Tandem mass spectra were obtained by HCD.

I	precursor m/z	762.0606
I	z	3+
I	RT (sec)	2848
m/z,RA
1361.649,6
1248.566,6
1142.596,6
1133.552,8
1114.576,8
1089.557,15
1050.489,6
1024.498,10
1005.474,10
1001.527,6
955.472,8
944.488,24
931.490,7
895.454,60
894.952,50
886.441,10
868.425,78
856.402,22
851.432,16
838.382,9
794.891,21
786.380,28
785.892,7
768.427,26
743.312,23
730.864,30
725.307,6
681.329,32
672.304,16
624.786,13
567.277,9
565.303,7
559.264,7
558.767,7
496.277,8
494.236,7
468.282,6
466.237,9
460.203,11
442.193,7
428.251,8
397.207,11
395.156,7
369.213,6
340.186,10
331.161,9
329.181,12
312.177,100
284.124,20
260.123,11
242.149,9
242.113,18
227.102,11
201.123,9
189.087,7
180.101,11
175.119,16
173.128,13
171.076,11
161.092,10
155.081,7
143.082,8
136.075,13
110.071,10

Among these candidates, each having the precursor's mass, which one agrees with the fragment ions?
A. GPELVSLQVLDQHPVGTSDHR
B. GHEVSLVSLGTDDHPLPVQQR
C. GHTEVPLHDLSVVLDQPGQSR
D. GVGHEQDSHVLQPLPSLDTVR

GPELVSLQVLDQHPVGTSDHR, choice A.

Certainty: secure, 99%
Identified fragments:
110.071  H immonium
155.081  b2
161.092  internal-TS-CO
171.076  internal-TS-H2O
173.128  internal-SL-CO
175.119  y1
189.087  internal-TS
201.123  internal-SL
227.102  internal-PE
242.149  internal-LQ
284.124  b3
312.177  y2
329.181  internal-SLQ
340.186  internal-PEL
369.213  a4
397.207  b4
428.251  internal-VSLQ
468.282  a5
494.236  y9-H2O²⁺
496.277  b5
558.767  y10-NH3²⁺
559.264  y10-NH3²⁺ iso1
565.303  b6-H2O
567.277  y10²⁺
624.786  y11²⁺
672.304  y6
681.329  y12²⁺
730.864  y13²⁺
785.892  y14-H2O²⁺
786.380  y14-NH3²⁺
794.891  y14²⁺
851.432  y15²⁺
868.425  y8
886.441  y16-NH3²⁺
894.952  y16²⁺
895.454  y16²⁺ iso1
944.488  y17²⁺
1005.474  y9
1133.552  y10
1248.566  y11
1361.649  y12